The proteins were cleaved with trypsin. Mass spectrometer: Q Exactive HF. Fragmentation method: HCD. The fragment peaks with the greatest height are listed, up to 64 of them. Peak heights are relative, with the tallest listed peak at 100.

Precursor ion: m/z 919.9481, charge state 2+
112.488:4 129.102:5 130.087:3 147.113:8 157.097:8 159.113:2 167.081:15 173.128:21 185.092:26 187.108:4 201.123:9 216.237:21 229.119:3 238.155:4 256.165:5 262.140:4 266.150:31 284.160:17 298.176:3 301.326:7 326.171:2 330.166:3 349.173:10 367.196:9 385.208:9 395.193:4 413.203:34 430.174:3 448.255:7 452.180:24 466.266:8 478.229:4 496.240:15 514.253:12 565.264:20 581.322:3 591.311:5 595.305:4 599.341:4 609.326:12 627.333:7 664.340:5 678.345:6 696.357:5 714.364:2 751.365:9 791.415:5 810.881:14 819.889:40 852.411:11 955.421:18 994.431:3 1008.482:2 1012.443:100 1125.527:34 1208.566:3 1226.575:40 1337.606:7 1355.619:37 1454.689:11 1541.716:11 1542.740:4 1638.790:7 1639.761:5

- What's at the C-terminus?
  Lysine [K].

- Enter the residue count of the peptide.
  The peptide is 18 residues long.

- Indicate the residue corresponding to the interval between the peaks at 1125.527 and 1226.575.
  Spacing 101.048 -> threonine (T), residue mass 101.048.

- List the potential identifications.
  1. SLPSVETLGCTSVICSDK: almost certain

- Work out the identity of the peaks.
  y10	1012.443
y12	1226.575
y16(2+)	819.889
y13	1355.619
y11	1125.527
internal PSVE	413.203
internal PSV-H2O	266.150
internal PS	185.092
y4	452.180
a2	173.128
y5	565.264
y9	955.421
internal PSV	284.160
internal PS-H2O	167.081
y16-H2O(2+)	810.881
internal PSVET	514.253
y8	852.411
y15	1541.716
y14	1454.689
y3	349.173
y7	751.365
b2	201.123
b4-H2O	367.196
b4	385.208
b5-H2O	466.266
internal PS-CO	157.097
y1	147.113
internal PSVETL	627.333
y13-H2O	1337.606
y6	664.340
y1-H2O	129.102
b7-H2O	696.357
y2	262.140
internal SV	187.108
b6-H2O	595.305
y10-H2O	994.431
internal VE	229.119
y12-H2O	1208.566
internal VET	330.166
b3	298.176
y1-NH3	130.087
b7	714.364
internal SV-CO	159.113